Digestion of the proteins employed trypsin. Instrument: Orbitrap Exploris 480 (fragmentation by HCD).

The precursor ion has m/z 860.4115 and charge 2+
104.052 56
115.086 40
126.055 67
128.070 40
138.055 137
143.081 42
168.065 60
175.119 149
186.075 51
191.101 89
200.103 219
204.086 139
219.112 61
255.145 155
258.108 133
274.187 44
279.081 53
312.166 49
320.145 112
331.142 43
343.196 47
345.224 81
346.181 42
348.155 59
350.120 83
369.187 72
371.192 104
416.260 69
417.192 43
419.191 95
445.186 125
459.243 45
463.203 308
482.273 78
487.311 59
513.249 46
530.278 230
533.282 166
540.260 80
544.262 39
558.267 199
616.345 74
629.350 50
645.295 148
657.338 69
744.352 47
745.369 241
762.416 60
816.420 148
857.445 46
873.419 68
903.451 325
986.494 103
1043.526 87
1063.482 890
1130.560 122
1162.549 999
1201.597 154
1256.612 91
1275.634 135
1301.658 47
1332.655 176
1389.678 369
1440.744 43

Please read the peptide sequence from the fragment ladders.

Precursor neutral mass is 1718.808 Da (m/z 860.4115, charge state 2+).

Stepping through the y ions from the C-terminus, beginning from water plus a proton (19.018):
y1 175.119: +156.101 = R
y2 274.187: +99.068 = V
y3 345.224: +71.037 = A
y4 416.260: +71.036 = A
y6 616.345: +200.085 = possibly A + E
y8 816.420: +200.075 = possibly A + E
y9 903.451: +87.031 = S
y10 1063.482: +160.031 = C(+57.02)
y11 1162.549: +99.067 = V
y12 1275.634: +113.085 = L/I
y13 1332.655: +57.021 = G
y14 1389.678: +57.023 = G
Beyond the last y ion, up to the whole peptide (MH+): 330.14 = an open gap

b series (read from the N-terminus; start 1.007, a proton):
b2 143.081: +142.074 = tentatively A + A
b3 200.103: +57.022 = G
b4 331.142: +131.039 = M
b? 445.186: +114.044 = tentatively N, or G + G
b? 558.267: +113.081 = L/I
b? 657.338: +99.071 = V

Result: [142.074]GMGGLVC(cam)S[200.075][200.085]AAVR, incomplete where a mass is shown. Each L may be isoleucine.

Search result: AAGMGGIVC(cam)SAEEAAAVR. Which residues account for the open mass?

142.074 = AA (calculated 142.074)
200.075 = AE (calculated 200.080)
200.085 = EA (calculated 200.080)
The peptide's calculated mass is 1718.808 Da.

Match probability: 0.99
Peak assignments: 104.052 immonium M; 115.086 a(2); 143.081 b(2); 175.119 y(1); 200.103 b(3); 274.187 y(2); 331.142 b(4); 345.224 y(3); 416.260 y(4); 417.192 a(6); 445.186 b(6); 530.278 a(7); 540.260 b(7)-H2O; 558.267 b(7); 616.345 y(6); 657.338 b(8); 816.420 y(8); 903.451 y(9); 1063.482 y(10); 1162.549 y(11); 1275.634 y(12); 1332.655 y(13); 1389.678 y(14)